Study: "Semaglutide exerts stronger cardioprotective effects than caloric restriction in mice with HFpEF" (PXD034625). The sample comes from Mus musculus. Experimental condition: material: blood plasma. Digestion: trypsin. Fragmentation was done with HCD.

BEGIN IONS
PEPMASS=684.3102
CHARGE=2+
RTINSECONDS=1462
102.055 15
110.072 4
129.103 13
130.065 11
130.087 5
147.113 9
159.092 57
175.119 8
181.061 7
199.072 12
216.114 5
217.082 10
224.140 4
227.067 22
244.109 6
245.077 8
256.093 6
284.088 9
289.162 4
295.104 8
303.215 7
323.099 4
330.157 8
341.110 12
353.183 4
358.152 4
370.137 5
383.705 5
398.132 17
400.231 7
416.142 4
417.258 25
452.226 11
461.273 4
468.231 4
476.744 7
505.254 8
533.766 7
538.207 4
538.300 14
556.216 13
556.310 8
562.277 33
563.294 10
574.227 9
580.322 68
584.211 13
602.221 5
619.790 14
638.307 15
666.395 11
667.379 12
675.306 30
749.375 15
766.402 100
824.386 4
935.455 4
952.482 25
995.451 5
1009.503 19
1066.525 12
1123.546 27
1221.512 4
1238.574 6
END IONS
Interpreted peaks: -
Call: unknown
Observed mass: 1366.606 Da